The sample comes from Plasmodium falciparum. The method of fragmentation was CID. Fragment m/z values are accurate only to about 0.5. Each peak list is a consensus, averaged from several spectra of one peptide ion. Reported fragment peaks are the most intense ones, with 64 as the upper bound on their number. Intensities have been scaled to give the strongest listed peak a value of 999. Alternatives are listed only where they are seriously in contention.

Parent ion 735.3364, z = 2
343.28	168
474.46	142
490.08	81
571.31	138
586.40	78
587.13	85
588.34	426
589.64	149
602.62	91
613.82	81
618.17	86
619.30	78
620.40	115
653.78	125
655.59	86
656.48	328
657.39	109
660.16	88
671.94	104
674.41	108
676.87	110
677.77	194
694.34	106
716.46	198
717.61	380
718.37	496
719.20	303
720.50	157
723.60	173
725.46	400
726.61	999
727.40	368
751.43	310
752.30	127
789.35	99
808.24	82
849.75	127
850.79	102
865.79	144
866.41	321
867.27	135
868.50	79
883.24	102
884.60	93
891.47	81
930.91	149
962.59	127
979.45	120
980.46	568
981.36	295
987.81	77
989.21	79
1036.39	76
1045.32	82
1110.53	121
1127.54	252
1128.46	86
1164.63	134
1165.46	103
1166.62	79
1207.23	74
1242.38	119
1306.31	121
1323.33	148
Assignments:
  588.34 y5
  751.43 y6
  866.41 y7
  980.46 y8
  1127.54 y9
  343.28 b4
  571.31 y5-NH3
  586.40 b6-H2O
  979.45 b9-NH3
  1110.53 b10 or y9-NH3
  726.61 precursor-H2O++
  752.30 y6 iso1
  867.27 y7 iso1
  981.36 y8 iso1
  1128.46 y9 iso1
Best hit: VGADFNDYNNNVK
Confidence: near certain, 99%
Alternative assignments: none in contention